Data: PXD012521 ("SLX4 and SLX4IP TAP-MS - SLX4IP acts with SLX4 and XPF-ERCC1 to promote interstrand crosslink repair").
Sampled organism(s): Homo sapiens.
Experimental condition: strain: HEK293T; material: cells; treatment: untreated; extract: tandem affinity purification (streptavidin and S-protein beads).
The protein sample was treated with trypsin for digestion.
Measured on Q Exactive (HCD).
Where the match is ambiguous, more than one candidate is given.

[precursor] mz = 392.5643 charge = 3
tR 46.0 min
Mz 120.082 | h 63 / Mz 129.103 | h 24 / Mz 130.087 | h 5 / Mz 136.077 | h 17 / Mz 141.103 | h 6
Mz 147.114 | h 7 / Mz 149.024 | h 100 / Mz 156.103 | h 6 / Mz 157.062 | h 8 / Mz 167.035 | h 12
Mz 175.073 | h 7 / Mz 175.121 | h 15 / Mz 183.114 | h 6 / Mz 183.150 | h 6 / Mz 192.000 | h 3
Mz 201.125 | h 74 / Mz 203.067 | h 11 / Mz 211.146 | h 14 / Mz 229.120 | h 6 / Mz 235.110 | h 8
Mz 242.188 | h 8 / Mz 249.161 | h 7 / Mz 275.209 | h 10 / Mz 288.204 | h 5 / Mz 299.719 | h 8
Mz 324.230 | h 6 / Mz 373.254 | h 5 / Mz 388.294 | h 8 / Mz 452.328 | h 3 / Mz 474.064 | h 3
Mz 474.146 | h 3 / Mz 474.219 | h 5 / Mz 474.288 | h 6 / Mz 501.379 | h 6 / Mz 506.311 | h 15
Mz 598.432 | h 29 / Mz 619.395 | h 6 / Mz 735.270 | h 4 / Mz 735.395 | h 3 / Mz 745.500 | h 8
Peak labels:
147.114 y1 +K
275.209 y2 +K
388.294 y3 +I
501.379 y4 +L
598.432 y5 +P
299.719 y5(2+)
745.500 y6 +F
373.254 y6(2+)
474.288 y8(2+) +SD
229.120 b2 +DL
129.103 y1-H2O
130.087 y1-NH3
201.125 a2
175.073 internal SD-CO
183.150 internal PL-CO
203.067 internal SD
211.146 internal PL
242.188 internal IK
324.230 internal PLI
452.328 internal PLIK
120.082 imm. F
Best candidate: DLSDFPLIKK
Confidence: confident, 99%
Could also be: nothing close
Modifications: none
Elemental formula: C55H90N12O16
Cleavages seen: 7 of 9
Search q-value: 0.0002
From protein: DNA mismatch repair protein Msh3 (MSH3, P20585)
Residues: 705-714
Observed mass: 1174.671 Da
Stretches of unproven order: D1-L2, S3-D4